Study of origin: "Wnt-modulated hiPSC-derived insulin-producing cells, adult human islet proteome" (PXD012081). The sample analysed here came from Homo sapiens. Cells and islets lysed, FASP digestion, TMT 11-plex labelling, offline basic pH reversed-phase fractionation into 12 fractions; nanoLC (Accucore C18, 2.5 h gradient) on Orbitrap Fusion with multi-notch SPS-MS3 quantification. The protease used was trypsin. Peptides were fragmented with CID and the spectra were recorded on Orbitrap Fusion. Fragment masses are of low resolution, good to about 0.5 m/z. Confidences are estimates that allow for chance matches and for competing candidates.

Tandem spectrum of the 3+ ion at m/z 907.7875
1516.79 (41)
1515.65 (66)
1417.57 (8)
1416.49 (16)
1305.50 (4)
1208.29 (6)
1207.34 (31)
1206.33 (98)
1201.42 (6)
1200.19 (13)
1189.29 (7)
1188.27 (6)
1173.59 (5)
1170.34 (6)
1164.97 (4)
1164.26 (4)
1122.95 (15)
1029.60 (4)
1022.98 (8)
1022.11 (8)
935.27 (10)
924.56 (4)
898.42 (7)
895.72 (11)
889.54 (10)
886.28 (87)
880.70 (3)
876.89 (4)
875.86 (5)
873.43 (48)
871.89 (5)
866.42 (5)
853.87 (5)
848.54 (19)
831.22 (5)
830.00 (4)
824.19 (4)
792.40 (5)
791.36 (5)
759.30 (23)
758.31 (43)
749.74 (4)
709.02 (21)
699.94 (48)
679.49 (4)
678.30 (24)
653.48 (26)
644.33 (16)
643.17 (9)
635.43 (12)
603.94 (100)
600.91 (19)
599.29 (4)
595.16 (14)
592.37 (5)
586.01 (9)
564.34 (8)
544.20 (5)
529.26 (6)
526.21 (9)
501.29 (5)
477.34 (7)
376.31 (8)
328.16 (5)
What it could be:
1) [TMT6plex]-LSAEENPDDSEVPSSSGINSTK[TMT6plex] (high)
Calculated monoisotopic mass: 2720.3394 Da
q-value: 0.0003
Measured neutral mass: 2720.341 Da
Stretches of unproven order: L1-A3, E4-N6, P7-D9, S10-E11, P13-S15
Fragment matches:
1516.79 (41) (b12+i)
1515.65 (66) (b12)
1417.57 (8) (b11+i)
1416.49 (16) (b11)
1305.50 (4) (y11)
1208.29 (6) (none)
1207.34 (31) (y10+i)
1206.33 (98) (y10)
1201.42 (6) (none)
1200.19 (13) (none)
1189.29 (7) (none)
1188.27 (6) (none)
1173.59 (5) (b21^2)
1170.34 (6) (none)
1164.97 (4) (none)
1164.26 (4) (none)
1122.95 (15) (b20^2)
1029.60 (4) (none)
1022.98 (8) (none)
1022.11 (8) (none)
935.27 (10) (y7)
924.56 (4) (none)
898.42 (7) (none)
895.72 (11) (none)
889.54 (10) (none)
886.28 (87) (none)
880.70 (3) (none)
876.89 (4) (none)
875.86 (5) (none)
873.43 (48) (b6)
871.89 (5) (none)
866.42 (5) (none)
853.87 (5) (none)
848.54 (19) (y6)
831.22 (5) (none)
830.00 (4) (none)
824.19 (4) (none)
792.40 (5) (none)
791.36 (5) (y5)
759.30 (23) (none)
758.31 (43) (b12^2)
749.74 (4) (none)
709.02 (21) (b11^2 or y12-H2O^2)
699.94 (48) (b11-H2O^2)
679.49 (4) (y4+i)
678.30 (24) (y4)
653.48 (26) (y11^2)
644.33 (16) (y11-H2O^2 or b10^2)
643.17 (9) (none)
635.43 (12) (none)
603.94 (100) (y10^2)
600.91 (19) (b9^2)
599.29 (4) (none)
595.16 (14) (none)
592.37 (5) (none)
586.01 (9) (none)
564.34 (8) (y3)
544.20 (5) (none)
529.26 (6) (none)
526.21 (9) (none)
501.29 (5) (b3)
477.34 (7) (y2)
376.31 (8) (y1)
328.16 (5) (none)